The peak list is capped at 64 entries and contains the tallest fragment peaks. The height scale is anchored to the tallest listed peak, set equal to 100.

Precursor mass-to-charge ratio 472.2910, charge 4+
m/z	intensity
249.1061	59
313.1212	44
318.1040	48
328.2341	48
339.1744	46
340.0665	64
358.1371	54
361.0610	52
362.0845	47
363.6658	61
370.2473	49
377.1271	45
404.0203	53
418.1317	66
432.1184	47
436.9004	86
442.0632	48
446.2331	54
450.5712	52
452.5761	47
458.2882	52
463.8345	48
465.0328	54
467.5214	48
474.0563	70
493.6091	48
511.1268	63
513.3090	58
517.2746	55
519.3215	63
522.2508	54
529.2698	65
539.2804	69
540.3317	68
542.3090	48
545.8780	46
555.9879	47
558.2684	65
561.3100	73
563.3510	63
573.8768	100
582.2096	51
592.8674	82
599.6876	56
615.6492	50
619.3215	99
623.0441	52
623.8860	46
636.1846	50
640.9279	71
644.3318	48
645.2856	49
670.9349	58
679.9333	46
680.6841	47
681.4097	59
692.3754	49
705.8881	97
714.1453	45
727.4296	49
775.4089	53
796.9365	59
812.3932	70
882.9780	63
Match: EALSKNPGYIKLRKIR [0.60] or anything else [0.40]
Peak annotations: 463.83: y7++; 573.88: y9++ +GY

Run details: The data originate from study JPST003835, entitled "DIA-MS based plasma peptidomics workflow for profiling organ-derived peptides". Source species: Mus musculus. Sample details: material: liver; extract: endogenous peptide extract. The workflow contained no protease digestion step. Mass spectrometer used: timsTOF HT.